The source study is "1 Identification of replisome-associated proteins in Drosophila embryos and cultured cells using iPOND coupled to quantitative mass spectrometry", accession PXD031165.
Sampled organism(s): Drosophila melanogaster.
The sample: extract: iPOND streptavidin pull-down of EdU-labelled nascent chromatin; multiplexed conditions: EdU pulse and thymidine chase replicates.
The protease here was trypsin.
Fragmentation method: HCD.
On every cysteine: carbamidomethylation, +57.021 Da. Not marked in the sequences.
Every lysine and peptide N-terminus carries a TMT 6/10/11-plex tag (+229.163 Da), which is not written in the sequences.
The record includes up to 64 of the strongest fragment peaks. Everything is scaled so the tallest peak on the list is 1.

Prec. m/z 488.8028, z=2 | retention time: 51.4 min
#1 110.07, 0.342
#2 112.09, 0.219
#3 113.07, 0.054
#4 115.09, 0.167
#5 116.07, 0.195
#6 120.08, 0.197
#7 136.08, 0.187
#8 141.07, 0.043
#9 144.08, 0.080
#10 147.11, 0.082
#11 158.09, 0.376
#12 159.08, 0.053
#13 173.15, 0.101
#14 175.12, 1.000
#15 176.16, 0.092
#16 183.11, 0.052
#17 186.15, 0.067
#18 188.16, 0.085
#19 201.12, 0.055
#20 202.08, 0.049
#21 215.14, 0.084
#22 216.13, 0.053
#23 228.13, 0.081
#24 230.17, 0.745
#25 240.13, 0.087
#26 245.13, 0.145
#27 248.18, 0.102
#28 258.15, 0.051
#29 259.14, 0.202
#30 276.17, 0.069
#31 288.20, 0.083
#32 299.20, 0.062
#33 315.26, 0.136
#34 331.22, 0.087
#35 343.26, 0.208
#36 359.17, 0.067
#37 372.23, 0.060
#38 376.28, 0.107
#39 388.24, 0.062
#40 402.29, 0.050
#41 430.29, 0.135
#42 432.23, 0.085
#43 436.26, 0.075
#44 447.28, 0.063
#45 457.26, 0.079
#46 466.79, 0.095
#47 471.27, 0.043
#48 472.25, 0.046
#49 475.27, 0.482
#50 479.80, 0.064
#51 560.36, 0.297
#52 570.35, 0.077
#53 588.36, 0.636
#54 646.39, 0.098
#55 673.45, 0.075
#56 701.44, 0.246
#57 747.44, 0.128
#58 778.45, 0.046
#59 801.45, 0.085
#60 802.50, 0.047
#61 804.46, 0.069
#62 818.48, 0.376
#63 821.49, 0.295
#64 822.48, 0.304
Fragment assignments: 175.12 -> y1 | 276.17 -> y2 | 646.39 -> y6 | 331.22 -> b1 | 388.24 -> b2 | 475.27 -> b3 | 588.36 -> b4 | 701.44 -> b5 | 158.09 -> y1-17 | 259.14 -> y2-17 | 372.23 -> y3-17 | 457.26 -> b3-18 | 570.35 -> b4-18 | 447.28 -> a3 | 560.36 -> a4 | 673.45 -> a5 | 479.80 -> parent-18^2 | 240.13 -> int GSL-18 | 258.15 -> int GSL | 112.09 -> R-17 immonium | 230.17 -> intact tag
Possible peptides:
  TGSLLTR	very high, 98%
PTMs: only the fixed ones
Calculated monoisotopic mass: 975.5916 Da
Explained intensity: 51%
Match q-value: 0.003
Taxon: Drosophila melanogaster
Observed mass: 975.591 Da